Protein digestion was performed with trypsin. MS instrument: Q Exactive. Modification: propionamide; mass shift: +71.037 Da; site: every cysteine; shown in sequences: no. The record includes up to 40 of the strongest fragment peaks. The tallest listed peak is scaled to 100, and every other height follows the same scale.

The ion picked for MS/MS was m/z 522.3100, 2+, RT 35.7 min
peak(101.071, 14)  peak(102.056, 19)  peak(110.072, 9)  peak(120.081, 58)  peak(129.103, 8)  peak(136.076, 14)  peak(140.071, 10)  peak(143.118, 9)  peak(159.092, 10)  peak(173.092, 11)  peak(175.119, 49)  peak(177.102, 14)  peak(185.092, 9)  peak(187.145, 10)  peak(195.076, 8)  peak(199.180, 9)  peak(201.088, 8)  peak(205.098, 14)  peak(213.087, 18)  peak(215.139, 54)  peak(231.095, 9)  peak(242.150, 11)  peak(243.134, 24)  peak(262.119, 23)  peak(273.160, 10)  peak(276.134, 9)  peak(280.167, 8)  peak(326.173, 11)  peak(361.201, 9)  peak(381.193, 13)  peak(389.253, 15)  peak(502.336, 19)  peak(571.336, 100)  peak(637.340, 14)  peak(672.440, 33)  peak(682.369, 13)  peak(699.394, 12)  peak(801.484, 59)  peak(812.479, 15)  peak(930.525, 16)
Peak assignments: 102.056 (E immonium), 175.119 (y1), 215.139 (a2), 243.134 (b2), 389.253 (y3), 502.336 (y4), 672.440 (y6), 801.484 (y7), 930.525 (y8)
ID: LEEGLITLR (confidence 0.99)
Molecular formula: C46H82N12O15; Calculated monoisotopic mass: 1042.6023 Da; Error: +3.1 ppm; Matched intensity: 37%; Cleavages seen: 6 of 8